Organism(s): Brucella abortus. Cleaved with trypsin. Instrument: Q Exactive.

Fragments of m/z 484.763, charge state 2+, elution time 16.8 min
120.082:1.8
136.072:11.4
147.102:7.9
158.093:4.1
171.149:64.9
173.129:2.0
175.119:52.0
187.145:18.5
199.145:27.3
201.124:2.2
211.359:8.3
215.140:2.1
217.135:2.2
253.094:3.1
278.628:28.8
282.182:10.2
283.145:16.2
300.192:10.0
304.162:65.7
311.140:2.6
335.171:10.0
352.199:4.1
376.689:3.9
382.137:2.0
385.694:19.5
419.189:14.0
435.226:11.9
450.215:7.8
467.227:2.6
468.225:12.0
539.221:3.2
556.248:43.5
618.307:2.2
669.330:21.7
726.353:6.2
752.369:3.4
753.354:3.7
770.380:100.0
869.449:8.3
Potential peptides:
  VVTLHDER: secure, 99%
Mods: none; Calculated monoisotopic mass: 967.5087 Da; Explained intensity: 87%; Bond coverage: 7 of 7; Measured neutral mass: 967.511 Da; Order not shown by the fragments: none
Fragment matches:
- 175.119: y1+
- 304.162: y2+
- 419.189: y3+
- 556.248: y4+
- 278.628: y4++
- 669.330: y5+
- 335.171: y5++
- 770.380: y6+
- 385.694: y6++
- 869.449: y7+
- 435.226: y7++
- 199.145: b2+
- 300.192: b3+
- 158.093: y1-NH3+
- 539.221: y4-NH3+
- 752.369: y6-H2O+
- 753.354: y6-NH3+
- 376.689: y6-H2O++
- 282.182: b3-H2O+
- 171.149: a2+
- 173.129: internal VT-CO
- 187.145: internal TL-CO
- 201.124: internal VT
- 215.140: internal TL
- 253.094: internal HD
- 352.199: internal TLH
- 382.137: internal HDE
- 467.227: internal TLHD